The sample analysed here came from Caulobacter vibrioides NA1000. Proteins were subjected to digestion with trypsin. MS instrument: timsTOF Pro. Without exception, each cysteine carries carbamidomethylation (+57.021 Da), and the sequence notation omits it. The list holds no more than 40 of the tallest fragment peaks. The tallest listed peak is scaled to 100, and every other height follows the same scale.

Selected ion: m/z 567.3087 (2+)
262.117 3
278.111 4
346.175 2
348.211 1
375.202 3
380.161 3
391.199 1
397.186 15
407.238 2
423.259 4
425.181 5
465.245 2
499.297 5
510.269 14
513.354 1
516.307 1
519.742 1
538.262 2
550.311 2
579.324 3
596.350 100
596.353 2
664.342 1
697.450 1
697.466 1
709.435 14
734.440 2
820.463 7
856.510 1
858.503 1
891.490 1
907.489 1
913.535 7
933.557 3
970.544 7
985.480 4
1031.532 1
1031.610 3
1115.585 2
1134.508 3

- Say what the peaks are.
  {"y5": 499.30, "y6 +P": 596.35, "y7 +L": 709.44, "y8 +F": 856.51, "y9 +G": 913.54, "y10 +G": 970.54, "b3 +YGG": 278.11, "b4 +F": 425.18, "b5 +L": 538.26, "y6-NH3": 579.32, "a4": 397.19, "a5": 510.27, "internal GGF": 262.12, "internal GGFL": 375.20}

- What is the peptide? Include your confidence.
  YGGFLPGIRPG (confidence 99%)

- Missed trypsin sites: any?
  Zero.

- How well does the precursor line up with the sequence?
  The theoretical m/z is 567.3087, which gives an error of -0.1 ppm.